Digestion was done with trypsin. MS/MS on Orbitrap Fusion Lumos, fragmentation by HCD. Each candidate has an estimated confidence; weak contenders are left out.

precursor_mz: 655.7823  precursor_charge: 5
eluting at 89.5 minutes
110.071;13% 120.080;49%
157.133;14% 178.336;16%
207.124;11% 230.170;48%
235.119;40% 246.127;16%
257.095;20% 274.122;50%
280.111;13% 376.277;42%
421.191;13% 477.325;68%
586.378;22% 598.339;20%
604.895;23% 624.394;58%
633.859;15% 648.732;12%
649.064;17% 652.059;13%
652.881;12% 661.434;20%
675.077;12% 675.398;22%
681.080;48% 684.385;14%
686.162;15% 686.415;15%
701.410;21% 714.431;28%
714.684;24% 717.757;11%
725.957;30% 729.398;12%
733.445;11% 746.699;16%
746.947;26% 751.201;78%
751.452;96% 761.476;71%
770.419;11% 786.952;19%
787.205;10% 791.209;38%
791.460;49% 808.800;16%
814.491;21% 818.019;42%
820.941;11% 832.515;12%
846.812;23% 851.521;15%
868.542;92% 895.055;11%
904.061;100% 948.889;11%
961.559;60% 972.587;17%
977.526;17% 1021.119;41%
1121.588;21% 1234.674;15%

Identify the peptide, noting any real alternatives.
- LC(+57.02)FLDK(+229.16)VEPHATIAEIK(+229.16)NLFTK(+229.16) [99%]

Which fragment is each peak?
- 110.071: Imm-H
- 120.080: Imm-F
- 207.124: int(PH-CO)
- 230.170: cleaved tag
- 235.119: int(PH)
- 246.127: a2
- 274.122: b2
- 376.277: y1
- 421.191: b3
- 477.325: y2
- 586.378: int(LDK(+229.16))
- 604.895: y6++
- 624.394: y3
- 648.732: y13+++
- 649.064: y13+++ isotope
- 661.434: y7++
- 681.080: y14+++
- 701.410: int(DK(+229.16)VE)
- 725.957: y8++
- 733.445: int(FLDK(+229.16))
- 761.476: y9++
- 770.419: b11++
- 808.800: b17+++
- 818.019: y10++
- 820.941: b12++
- 846.812: b18+++
- 851.521: y5
- 868.542: y11++
- 895.055: y12-H2O++
- 904.061: y12++
- 972.587: y13++
- 977.526: b15++
- 1021.119: y14++
- 1234.674: b8

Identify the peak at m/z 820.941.
The ion at m/z 820.941 is b12++, corresponding to the first 12 residues (LCFLDKVEPHAT), charge 2+.

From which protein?
Very-long-chain enoyl-CoA reductase (TECR, Q9NZ01), residues 17 to 38.

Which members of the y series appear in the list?
y1, y2, y3, y5, y6, y7, y8, y9, y10, y11, y12, y13 and y14.